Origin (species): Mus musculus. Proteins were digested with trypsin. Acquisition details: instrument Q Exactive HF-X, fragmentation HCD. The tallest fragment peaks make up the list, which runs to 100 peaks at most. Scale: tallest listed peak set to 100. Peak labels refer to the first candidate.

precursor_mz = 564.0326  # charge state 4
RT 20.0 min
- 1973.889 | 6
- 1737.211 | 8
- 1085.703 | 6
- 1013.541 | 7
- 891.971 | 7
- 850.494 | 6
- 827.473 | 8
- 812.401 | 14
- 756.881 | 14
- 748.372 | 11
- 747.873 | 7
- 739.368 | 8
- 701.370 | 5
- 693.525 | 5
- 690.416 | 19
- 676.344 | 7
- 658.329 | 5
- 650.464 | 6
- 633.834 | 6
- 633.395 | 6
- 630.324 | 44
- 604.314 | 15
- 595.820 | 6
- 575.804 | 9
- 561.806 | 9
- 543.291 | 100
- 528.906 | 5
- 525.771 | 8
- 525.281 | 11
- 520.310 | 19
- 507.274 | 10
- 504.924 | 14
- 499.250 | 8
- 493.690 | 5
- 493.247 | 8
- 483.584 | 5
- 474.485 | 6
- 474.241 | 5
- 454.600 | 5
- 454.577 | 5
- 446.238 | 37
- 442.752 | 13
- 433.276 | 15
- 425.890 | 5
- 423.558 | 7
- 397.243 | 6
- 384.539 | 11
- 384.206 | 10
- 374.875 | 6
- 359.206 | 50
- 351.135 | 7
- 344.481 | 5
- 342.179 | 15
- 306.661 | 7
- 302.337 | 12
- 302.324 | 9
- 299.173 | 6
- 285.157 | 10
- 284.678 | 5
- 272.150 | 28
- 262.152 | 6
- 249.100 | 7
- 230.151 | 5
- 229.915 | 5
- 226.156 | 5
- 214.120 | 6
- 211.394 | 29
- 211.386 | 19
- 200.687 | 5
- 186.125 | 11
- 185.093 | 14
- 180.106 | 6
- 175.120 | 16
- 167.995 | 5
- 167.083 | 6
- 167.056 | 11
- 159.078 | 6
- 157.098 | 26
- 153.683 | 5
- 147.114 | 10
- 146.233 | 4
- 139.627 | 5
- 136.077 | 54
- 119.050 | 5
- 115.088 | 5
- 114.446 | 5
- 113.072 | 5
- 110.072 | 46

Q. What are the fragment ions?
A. 110.072 [imm. H], 157.098 [internal SP-CO], 167.083 [internal SP-H2O], 175.120 [y1], 180.106 [y3^2], 185.093 [internal SP], 262.152 [y2], 272.150 [y5^2], 306.661 [y6-H2O^2], 342.179 [y3-NH3], 359.206 [y3], 384.206 [b8^3], 384.539 [b8^3 iso1], 433.276 [b1], 442.752 [b6^2], 446.238 [y4], 499.250 [b13^3], 507.274 [b7^2], 520.310 [b2], 525.281 [y5-H2O], 543.291 [y5], 575.804 [b8^2], 604.314 [b9^2], 630.324 [y6], 633.395 [b3], 676.344 [b11^2], 690.416 [b4], 739.368 [b13-H2O^2], 748.372 [b13^2], 812.401 [b14^2], 827.473 [b5], 1013.541 [b7]

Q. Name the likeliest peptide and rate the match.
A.
#1 [+304.2071]-QSLGHGQ[+0.9840]HGSGSGQSPSPSR (high)

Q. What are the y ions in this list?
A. y1, y2, y3, y4, y5 and y6.

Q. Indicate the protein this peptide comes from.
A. Hornerin (HRNR, Q86YZ3, Homo sapiens), residues 992 to 1011.

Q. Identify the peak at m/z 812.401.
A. The ion b14^2 accounts for m/z 812.401: the first 14 residues (QSLGHGQHGSGSGQ), charge 2+.